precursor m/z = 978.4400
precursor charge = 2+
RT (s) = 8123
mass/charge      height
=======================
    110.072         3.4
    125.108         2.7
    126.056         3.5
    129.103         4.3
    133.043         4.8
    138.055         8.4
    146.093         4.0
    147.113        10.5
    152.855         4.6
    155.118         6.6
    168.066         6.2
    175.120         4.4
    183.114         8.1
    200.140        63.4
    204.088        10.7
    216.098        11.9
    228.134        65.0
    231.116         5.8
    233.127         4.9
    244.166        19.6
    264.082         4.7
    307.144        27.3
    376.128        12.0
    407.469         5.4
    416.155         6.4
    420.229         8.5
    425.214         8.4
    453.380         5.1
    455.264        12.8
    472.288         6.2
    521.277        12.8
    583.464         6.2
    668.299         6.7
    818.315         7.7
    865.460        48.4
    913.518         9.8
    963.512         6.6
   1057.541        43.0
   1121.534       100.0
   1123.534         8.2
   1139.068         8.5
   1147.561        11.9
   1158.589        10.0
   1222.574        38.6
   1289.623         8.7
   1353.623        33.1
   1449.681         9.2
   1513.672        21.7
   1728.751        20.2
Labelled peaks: 129.103 is y(1)-18, 133.043 is Imm-C(cam), 147.113 is y(1), 200.140 is a(2), 216.098 is internal-SQ, 228.134 is b(2), 307.144 is y(2), 376.128 is internal-SQC(+57.02), 420.229 is y(3), 425.214 is b(4)-18, 521.277 is y(4), 818.315 is b(7)-17, 1057.541 is y(9)-64, 1121.534 is y(9), 1158.589 is y(10)-64, 1222.574 is y(10), 1289.623 is y(11)-64, 1353.623 is y(11), 1513.672 is y(12), 1728.751 is y(14)
Top candidate: NISQC(+57.02)MTPDQLM(+15.99)TLC(+57.02)K (confidence 0.99)
Share of listed intensity explained: 67%; Bond coverage: 9 of 15; Protein: HEAT repeat-containing protein 3 (HEATR3, Q7Z4Q2); Species: Homo sapiens; Measured neutral mass: 1954.865 Da; Stretches of unproven order: N1-I2, S3-Q4, P8-M12

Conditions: The sample analysed here came from Homo sapiens. Recorded for this sample: strain: HEK293T; material: cells; method: Q Exactive, data-dependent MS/MS. Proteins were cut into peptides with trypsin. Fragmentation type: HCD.